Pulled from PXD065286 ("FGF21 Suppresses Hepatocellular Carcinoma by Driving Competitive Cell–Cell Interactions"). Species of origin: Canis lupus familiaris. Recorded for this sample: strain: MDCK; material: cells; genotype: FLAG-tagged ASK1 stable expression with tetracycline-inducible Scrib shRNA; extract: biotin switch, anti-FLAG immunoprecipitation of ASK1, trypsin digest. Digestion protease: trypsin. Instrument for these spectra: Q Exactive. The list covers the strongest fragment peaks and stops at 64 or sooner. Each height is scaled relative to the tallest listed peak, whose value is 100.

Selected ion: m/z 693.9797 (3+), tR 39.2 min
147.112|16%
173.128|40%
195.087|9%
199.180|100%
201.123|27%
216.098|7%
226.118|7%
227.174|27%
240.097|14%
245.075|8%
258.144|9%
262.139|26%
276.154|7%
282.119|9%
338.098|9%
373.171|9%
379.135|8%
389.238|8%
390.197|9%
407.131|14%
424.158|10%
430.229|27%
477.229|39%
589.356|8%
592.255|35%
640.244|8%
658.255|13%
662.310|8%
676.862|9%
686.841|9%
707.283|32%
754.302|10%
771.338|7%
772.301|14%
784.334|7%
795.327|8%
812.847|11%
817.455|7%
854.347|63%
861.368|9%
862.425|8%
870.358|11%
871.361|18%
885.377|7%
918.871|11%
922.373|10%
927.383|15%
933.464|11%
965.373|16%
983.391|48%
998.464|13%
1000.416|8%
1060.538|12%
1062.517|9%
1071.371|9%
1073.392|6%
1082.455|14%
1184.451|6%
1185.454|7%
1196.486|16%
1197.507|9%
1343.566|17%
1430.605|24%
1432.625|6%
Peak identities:
y1+	147.112
internal GH	195.087
a2+	199.180
internal SQ	216.098
b2+	227.174
y2+	262.139
internal GHS	282.119
y3-NH3+	373.171
y3+	390.197
internal NN[+0.9840]GH	424.158
y4+	477.229
y5+	592.255
y6+	707.283
y13++	784.334
y14++	812.847
y7+	854.347
y15++	870.358
y16-NH3++	918.871
y16++	927.383
y8-H2O+	965.373
y8+	983.391
b9+	998.464
y9+	1082.455
y11+	1343.566
y12+	1430.605
Proposed peptide: IINN[+0.9840]GHSFNVEFDDSQDK (confidence 0.98)
Mods: deamidation on N4
Chemical formula: C89H130N24O34
Mass error: -0.4 ppm
Intensity explained: 57%
Taxon: Canis lupus
Measured neutral mass: 2078.917 Da